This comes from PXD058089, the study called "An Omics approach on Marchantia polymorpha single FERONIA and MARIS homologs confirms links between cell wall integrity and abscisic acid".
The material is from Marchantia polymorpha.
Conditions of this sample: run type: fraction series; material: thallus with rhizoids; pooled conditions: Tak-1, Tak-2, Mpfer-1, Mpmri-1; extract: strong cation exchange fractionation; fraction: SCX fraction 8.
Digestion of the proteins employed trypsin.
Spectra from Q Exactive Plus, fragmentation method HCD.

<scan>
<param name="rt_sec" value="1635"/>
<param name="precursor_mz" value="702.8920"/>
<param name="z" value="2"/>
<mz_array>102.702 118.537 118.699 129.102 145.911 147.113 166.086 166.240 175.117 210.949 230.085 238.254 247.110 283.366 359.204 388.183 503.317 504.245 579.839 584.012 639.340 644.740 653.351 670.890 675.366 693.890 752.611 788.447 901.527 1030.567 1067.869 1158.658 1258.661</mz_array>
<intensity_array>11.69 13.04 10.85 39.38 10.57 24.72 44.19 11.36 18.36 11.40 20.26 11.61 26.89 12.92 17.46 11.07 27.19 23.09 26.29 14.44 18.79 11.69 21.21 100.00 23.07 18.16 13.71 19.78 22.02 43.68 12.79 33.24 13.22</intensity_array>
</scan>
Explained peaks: 147.113 -> y1 +K | 503.317 -> y4 +KVE | 675.366 -> y6 +GD | 788.447 -> y7 +L | 901.527 -> y8 +I | 1158.658 -> y10 +KE | 579.839 -> y10++ | 653.351 -> y11++ +M(+15.99) | 247.110 -> b2 +VM(+15.99) | 504.245 -> b4 +KE | 1030.567 -> b9 | 1258.661 -> b11 +VE | 129.102 -> y1-H2O | 670.890 -> p-CH4SO++ | 693.890 -> p-H2O++
Best hit: VM(+15.99)KEILGDKVEK - near certain
Mods: oxidation on M2 | Calculated mass: 1403.7694 Da | Precursor mass error: +0.0 ppm | Cleavages seen: 8 of 11 | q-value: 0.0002